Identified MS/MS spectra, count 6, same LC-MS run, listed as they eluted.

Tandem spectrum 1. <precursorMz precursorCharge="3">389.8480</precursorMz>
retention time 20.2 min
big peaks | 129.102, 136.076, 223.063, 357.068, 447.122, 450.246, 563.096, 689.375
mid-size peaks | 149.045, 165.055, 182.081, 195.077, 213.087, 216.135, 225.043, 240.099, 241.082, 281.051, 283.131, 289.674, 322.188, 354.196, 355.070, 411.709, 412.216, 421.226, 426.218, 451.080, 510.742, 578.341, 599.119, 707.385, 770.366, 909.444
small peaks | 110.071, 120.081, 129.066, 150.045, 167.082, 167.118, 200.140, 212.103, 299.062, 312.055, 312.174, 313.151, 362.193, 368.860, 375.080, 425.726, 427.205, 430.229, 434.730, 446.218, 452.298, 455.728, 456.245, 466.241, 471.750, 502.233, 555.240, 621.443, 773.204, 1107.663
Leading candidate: EESDEKQRF 99%
Bonds covered: 6 of 8
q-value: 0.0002
Order not shown by the fragments: R8-F9
Annotation: 120.081 F immonium, 241.082 b2-18, 289.674 y4^2, 322.188 y2, 354.196 y5^2, 411.709 y6^2, 446.218 y7-18^2, 450.246 y3, 510.742 y8-18^2, 578.341 y4, 689.375 y5-18, 707.385 y5, 909.444 y7

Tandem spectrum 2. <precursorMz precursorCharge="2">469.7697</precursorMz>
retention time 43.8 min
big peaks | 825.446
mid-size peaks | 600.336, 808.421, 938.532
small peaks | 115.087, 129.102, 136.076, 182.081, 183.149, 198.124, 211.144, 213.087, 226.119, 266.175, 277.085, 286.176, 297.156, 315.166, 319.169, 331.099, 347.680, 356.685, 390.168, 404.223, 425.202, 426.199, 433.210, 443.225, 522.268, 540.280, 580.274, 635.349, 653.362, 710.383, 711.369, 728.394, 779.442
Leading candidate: LPQGKEPGL 99%
Bonds covered: 5 of 8
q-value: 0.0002
Order not shown by the fragments: G4-E6, P7-G8
Annotation: 183.149 a2, 198.124 int. PQ-28, 211.144 b2, 226.119 int. PQ, 286.176 y3, 297.156 int. GKE-18, 315.166 int. GKE, 404.223 b8^2, 443.225 int. QGKE, 540.280 int. PQGKE, 600.336 y6, 635.349 b6-18, 653.362 b6, 710.383 y7-18, 711.369 y7-17, 728.394 y7, 808.421 y8-17, 825.446 y8, 938.532 p

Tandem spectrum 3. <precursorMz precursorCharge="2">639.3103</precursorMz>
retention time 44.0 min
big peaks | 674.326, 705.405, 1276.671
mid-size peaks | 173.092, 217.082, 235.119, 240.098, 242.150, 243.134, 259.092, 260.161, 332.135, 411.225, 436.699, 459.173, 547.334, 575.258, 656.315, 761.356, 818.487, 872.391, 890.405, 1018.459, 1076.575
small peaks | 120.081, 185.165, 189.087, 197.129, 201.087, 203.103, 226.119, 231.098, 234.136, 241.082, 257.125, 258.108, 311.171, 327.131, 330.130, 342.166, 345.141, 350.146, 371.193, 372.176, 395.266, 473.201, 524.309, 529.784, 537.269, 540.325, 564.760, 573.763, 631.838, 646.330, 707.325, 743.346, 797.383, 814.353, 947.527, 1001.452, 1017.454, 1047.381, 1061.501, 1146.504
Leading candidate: HPDPQVSEQQL 99%
Bonds covered: 8 of 10
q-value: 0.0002
Order not shown by the fragments: H1-P2, P4-Q5
Annotation: 235.119 b2, 242.150 y2-18, 243.134 y2-17, 260.161 y2, 327.131 int. SEQ-18, 332.135 b3-18, 345.141 int. SEQ, 350.146 b3, 371.193 y3-17, 372.176 b7-18^2, 436.699 b8-18^2, 473.201 int. SEQQ, 537.269 int. PDPQV, 564.760 b10-18^2, 573.763 b10^2, 575.258 b5, 646.330 a6, 656.315 b6-18, 674.326 b6, 743.346 b7-18, 761.356 b7, 872.391 b8-18, 890.405 b8, 1018.459 b9

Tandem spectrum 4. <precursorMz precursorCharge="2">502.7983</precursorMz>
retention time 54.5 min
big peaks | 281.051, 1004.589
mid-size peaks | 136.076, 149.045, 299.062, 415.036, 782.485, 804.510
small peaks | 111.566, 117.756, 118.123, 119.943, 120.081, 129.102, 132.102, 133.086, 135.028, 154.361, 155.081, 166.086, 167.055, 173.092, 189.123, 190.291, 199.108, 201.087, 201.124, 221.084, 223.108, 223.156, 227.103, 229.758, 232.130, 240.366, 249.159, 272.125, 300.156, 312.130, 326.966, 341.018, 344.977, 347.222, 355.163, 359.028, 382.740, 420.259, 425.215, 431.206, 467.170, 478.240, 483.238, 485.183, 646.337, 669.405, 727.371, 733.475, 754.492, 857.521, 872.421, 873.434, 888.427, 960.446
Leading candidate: AEAIRKIGF 99%
Bonds covered: 5 of 8
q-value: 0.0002
Order not shown by the fragments: A1-E2, I4-K6
Annotation: 120.081 F immonium, 166.086 y1, 173.092 a2, 201.087 b2, 223.108 y2, 272.125 b3, 382.740 b7-18^2, 420.259 b8^2, 669.405 b6, 733.475 y6, 754.492 a7, 782.485 b7, 804.510 y7, 1004.589 p

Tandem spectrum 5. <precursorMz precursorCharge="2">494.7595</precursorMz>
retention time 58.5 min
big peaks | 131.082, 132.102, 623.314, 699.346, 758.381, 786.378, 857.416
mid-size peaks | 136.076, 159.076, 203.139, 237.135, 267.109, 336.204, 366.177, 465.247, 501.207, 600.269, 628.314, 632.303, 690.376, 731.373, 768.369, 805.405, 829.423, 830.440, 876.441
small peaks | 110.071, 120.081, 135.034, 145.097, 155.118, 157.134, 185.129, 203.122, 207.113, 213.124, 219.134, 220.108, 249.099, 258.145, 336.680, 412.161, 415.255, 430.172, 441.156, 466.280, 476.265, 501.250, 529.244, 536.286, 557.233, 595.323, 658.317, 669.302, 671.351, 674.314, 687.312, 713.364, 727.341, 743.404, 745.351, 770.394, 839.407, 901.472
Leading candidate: SAVVHEYAL 99%
Bonds covered: 7 of 8
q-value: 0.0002
Order not shown by the fragments: H5-E6
Annotation: 110.071 H immonium, 131.082 a2, 132.102 y1, 136.076 Y immonium, 159.076 b2, 203.139 y2, 237.135 int. VH, 249.099 int. HE-18, 258.145 b3, 267.109 int. HE, 336.204 int. VVH, 366.177 int. VHE, 412.161 int. HEY-18, 430.172 int. HEY, 465.247 int. VVHE, 476.265 b5-18, 501.207 int. HEYA, 529.244 int. VHEY, 595.323 a6, 623.314 b6, 632.303 y5, 713.364 y6-18, 731.373 y6, 758.381 a7, 768.369 b7-18, 786.378 b7, 829.423 a8, 830.440 y7, 839.407 b8-18, 857.416 b8, 901.472 y8
Further peaks fit a co-eluting peptide: LADSRDISL (2+, m/z 495.27): 185.129 b2, 219.134 y2, 658.317 b6, 690.376 y6, 805.405 y7, 876.441 y8

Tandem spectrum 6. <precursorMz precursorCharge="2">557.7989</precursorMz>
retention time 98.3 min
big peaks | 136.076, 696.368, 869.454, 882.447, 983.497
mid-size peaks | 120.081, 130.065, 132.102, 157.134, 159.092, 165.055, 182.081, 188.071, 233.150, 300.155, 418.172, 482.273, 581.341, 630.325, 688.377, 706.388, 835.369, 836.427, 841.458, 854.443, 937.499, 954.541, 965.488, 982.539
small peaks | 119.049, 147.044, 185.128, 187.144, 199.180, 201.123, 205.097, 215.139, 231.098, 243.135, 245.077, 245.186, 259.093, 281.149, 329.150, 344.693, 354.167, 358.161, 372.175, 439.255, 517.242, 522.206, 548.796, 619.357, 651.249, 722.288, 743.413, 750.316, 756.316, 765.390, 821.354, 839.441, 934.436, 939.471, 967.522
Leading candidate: RPLDVDWTL 99%
Bonds covered: 5 of 8
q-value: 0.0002
Order not shown by the fragments: R1-D4
Annotation: 132.102 y1, 159.092 W immonium, 215.139 y2-18, 233.150 y2, 482.273 b4, 548.796 p-18^2, 581.341 b5, 696.368 b6, 882.447 b7, 965.488 b8-18, 983.497 b8

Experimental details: Species: Homo sapiens. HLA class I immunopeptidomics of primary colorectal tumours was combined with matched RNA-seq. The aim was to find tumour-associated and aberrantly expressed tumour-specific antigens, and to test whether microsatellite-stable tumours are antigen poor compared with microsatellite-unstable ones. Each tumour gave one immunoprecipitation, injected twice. The sample: material: primary tumor tissue (rectum); clinical group: rectum adenocarcinoma; extract: HLA class I peptides (W6/32 immunoprecipitation). The spectra come from peptides that were not subjected to protease digestion. The mass spectrometer used for acquisition was Orbitrap Ascend.